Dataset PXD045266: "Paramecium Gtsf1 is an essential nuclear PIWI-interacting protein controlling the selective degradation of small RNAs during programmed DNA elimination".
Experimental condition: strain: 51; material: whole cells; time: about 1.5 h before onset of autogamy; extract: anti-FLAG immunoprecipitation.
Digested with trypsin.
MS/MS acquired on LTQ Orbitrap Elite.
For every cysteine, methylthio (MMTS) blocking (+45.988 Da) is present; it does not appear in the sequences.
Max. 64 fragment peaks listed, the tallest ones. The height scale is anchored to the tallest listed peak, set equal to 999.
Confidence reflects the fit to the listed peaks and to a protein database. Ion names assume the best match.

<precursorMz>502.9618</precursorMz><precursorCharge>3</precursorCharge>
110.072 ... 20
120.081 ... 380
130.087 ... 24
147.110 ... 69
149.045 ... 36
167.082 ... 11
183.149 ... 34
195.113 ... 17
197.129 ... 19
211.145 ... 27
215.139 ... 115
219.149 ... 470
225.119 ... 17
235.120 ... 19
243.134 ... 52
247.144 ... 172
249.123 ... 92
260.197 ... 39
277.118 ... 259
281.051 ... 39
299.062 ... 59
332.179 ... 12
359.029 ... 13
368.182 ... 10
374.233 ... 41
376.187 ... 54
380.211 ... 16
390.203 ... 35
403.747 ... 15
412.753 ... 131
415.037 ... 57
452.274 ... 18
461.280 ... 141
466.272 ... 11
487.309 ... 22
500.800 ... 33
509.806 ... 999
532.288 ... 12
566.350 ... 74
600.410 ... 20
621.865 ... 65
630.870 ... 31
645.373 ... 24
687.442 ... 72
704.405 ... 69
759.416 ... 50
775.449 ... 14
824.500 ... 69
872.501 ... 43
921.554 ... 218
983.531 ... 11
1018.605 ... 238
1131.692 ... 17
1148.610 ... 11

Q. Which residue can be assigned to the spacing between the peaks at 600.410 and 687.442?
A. The spacing of 87.032 matches serine (S), whose residue mass is 87.032.

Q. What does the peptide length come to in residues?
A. The peptide is 13 residues long.

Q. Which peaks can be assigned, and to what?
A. y1 at 147.110, y2 at 260.197, y5 at 600.410, y6 at 687.442, y7 at 824.500, y7++ at 412.753, y8 at 921.554, y8++ at 461.280, y9 at 1018.605, y9++ at 509.806, y10 at 1131.692, y10++ at 566.350, y11++ at 630.870, y12++ at 704.405, b2 at 247.144, b3 at 376.187, y1-NH3 at 130.087, y7-H2O++ at 403.747, y8-H2O++ at 452.274, y9-H2O++ at 500.800, y11-H2O++ at 621.865, a2 at 219.149, int LP-CO at 183.149, int PP at 195.113, int LP at 211.145, int EL-CO at 215.139, int PH at 235.120, int EL at 243.134, int FE-CO at 249.123, int FE at 277.118, int FEL at 390.203, int PPHSL at 532.288, int PPHSLI at 645.373, H immonium at 110.072, F immonium at 120.081

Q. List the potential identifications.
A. VFELPPHSLINLK
Certainty: secure

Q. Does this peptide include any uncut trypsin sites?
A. No missed cleavages.

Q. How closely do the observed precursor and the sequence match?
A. The deviation from the calculated m/z of 502.9608 is +2.0 ppm.

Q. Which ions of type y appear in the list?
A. y1, y2, y5, y6, y7, y8, y9, y10, y11 and y12.